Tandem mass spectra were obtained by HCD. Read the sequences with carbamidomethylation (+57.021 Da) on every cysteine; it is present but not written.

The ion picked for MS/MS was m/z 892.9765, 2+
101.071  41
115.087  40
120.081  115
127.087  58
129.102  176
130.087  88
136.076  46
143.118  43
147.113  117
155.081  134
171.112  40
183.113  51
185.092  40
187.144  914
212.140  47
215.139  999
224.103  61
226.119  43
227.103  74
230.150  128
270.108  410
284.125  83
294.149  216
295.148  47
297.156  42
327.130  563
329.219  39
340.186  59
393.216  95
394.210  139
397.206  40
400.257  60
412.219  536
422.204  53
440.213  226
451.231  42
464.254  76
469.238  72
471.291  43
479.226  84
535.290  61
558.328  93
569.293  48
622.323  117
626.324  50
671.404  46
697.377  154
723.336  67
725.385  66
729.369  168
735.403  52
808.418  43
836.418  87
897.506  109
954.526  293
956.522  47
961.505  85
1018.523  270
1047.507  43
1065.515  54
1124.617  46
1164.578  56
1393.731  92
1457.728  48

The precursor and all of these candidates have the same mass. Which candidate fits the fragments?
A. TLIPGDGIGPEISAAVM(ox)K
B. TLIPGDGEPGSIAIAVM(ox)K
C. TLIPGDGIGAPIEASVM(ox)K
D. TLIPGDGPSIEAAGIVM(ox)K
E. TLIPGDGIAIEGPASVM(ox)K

Answer: A, TLIPGDGIGPEISAAVM(ox)K. Series b and y, matched ions: 12 for A, 7 for B, 8 for C, 6 for D and 7 for E.

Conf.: 99%
Assigned peaks: 147.113 [y1+], 294.149 [y2+], 393.216 [y3+], 464.254 [y4+], 535.290 [y5+], 622.323 [y6+], 735.403 [y7+], 961.505 [y9+], 1018.523 [y10+], 1457.728 [y15+], 729.369 [y15++], 215.139 [b2+], 129.102 [y1-H2O+], 130.087 [y1-NH3+], 230.150 [y2-CH4SO+], 329.219 [y3-CH4SO+], 400.257 [y4-CH4SO+], 471.291 [y5-CH4SO+], 558.328 [y6-CH4SO+], 897.506 [y9-CH4SO+], 954.526 [y10-CH4SO+], 1393.731 [y15-CH4SO+], 187.144 [a2+], 270.108 [int. PGD], 284.125 [int. GPE], 327.130 [int. PGDG], 340.186 [int. PEI], 397.206 [int. IGPE], 440.213 [int. PGDGI], 569.293 [int. PEISAA]